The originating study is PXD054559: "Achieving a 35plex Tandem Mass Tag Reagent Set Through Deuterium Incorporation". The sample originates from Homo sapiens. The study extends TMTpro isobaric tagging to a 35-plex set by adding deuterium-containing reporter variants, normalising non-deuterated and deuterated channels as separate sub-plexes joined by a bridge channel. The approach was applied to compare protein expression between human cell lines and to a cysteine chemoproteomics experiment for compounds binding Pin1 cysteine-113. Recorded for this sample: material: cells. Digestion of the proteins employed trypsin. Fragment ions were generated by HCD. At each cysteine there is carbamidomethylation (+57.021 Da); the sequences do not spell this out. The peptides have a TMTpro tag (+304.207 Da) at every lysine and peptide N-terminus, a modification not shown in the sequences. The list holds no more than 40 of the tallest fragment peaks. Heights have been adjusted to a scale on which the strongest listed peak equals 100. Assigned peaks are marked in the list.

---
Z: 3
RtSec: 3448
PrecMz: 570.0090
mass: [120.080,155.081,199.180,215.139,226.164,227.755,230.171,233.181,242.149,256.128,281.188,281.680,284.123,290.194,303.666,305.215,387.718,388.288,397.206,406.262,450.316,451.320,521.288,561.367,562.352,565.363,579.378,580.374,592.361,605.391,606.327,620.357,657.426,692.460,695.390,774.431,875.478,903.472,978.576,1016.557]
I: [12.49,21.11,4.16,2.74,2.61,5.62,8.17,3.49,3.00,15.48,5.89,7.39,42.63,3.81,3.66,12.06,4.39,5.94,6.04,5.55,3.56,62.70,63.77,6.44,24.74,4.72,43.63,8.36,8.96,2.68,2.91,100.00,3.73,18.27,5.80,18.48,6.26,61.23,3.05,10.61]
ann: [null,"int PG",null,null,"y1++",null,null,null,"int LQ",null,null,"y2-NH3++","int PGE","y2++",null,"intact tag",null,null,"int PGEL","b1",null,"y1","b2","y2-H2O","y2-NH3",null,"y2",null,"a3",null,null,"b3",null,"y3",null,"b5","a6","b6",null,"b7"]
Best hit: TDVPGELLQK [99%]
Molecular formula: C64[13C]14H132N14[15N]4O23
Theoretical neutral mass: 1707.0064 Da
Precursor mass error: -0.7 ppm
Intensity explained: 83%
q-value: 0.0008
Protein match: DNA repair protein XRCC3 (XRCC3, O43542)
Location: 163-172
Species: Homo sapiens